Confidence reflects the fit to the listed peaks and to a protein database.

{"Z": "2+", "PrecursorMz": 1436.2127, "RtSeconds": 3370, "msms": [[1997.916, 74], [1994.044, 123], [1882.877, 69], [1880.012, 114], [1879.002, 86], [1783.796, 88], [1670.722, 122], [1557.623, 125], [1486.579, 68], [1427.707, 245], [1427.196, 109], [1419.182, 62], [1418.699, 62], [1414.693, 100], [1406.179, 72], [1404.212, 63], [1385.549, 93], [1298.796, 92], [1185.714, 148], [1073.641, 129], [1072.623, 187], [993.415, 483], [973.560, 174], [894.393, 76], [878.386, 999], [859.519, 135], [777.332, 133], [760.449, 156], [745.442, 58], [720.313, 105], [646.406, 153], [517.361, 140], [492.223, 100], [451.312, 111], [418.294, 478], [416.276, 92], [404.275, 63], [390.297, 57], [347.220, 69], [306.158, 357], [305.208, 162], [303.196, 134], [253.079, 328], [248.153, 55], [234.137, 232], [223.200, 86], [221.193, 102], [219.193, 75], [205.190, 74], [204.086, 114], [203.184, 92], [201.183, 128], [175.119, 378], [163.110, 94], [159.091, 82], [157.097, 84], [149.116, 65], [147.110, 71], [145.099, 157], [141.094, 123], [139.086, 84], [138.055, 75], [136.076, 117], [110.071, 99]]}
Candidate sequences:
  (itraq8)-IVENVNVIIATYNDDTGPM(ox)GEMR | 99%
Mods: an iTRAQ 8-plex tag on the N-terminus and oxidation on M19 | Elemental formula: C115[13C]7H199N32[15N]O42S2 | Calculated monoisotopic mass: 2870.4097 Da | Precursor error: +0.4 ppm | Matched intensity: 34% | Order not fixed by the main ion series: A10-M19, G20-E21
Fragment ions: 175.119 y1, 306.158 y2, 492.223 y4, 418.294 b1, 517.361 b2, 646.406 b3, 760.449 b4, 859.519 b5, 973.560 b6, 1072.623 b7, 1185.714 b8, 1298.796 b9, 390.297 a1, 1404.212 precursor-CH4SO^2+, 1427.196 precursor-H2O^2+, 1427.707 precursor-NH3^2+, 136.076 imm Y

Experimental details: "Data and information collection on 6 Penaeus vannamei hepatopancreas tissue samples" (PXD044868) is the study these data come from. The sample is from Penaeus vannamei. Conditions of this sample: material: hepatopancreas; treatment: white spot syndrome virus infection; time: 12 h post infection. Proteolysis was carried out with trypsin. The spectra were recorded on Q Exactive HF.